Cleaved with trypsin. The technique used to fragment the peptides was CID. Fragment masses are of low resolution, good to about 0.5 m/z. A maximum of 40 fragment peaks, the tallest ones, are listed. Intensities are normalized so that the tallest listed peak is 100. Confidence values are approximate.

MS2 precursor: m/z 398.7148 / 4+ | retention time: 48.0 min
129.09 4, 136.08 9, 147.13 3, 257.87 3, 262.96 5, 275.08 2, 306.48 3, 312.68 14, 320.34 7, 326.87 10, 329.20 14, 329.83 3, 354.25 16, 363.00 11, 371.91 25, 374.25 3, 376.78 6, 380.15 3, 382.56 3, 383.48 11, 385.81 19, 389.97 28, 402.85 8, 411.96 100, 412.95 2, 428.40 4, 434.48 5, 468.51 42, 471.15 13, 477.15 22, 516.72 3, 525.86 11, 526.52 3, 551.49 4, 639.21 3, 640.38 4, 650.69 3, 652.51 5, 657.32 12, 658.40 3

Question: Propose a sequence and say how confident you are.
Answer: YKYSDLGLTFKEK (high)

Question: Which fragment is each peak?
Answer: 147.13 (y1+), 551.49 (y4+), 652.51 (y5+), 326.87 (y5++), 383.48 (y6++), 411.96 (y7++), 468.51 (y8++), 312.68 (y8+++), 525.86 (y9++), 657.32 (b5+), 329.20 (b5++), 385.81 (b6++), 640.38 (b5-NH3+), 471.15 (b8++ or y12-H2O+++), 136.08 (immonium Y), 658.40 (b5+ isotope)